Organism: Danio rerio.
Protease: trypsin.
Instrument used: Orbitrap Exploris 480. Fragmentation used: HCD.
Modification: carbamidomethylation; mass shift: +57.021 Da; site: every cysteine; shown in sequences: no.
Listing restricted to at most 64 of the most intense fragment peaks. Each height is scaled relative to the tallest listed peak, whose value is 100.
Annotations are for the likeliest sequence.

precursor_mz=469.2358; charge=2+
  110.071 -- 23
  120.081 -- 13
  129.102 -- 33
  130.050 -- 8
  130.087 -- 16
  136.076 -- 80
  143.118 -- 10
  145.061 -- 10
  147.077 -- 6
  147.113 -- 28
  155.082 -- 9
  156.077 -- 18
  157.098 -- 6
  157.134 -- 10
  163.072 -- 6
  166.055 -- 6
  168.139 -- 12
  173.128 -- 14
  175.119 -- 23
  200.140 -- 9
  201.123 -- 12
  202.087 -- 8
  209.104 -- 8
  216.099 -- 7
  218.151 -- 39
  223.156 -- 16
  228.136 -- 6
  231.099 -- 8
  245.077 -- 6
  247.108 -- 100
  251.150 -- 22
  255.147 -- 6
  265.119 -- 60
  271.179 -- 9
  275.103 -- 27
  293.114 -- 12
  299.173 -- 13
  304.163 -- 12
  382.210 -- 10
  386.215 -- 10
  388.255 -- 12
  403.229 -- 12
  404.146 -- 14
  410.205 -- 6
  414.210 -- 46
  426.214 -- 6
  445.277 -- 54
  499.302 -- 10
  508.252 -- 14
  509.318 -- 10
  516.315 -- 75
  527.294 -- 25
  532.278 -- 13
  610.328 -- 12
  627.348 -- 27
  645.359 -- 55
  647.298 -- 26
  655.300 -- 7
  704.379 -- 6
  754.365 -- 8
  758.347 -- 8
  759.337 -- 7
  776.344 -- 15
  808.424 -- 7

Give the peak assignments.
136.076 [imm Y] | 516.315 [y(6)] | 265.119 [a(2)] | 645.359 [y(7)] | 445.277 [y(5)] | 218.151 [y(2)] | 129.102 [y(1)-H2O] | 147.113 [y(1)] | 627.348 [y(7)-H2O] | 275.103 [b(2)-H2O] | 130.087 [y(1)-NH3] | 404.146 [b(3)-H2O] | 299.173 [internal-AGGI] | 388.255 [y(4)] | 201.123 [y(2)-NH3] | 293.114 [b(2)] | 200.140 [y(2)-H2O] | 808.424 [y(8)] | 228.136 [internal-GGI]

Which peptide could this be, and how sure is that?
- EYEAGGIAK [99%]
Probably co-isolated: RAGELTEDEVER [z=3] - 175.119 [y(1)] | 304.163 [y(2)] | 403.229 [y(3)] | 414.210 [b(4)] | 527.294 [b(5)] | 647.298 [y(5)] | 776.344 [y(6)]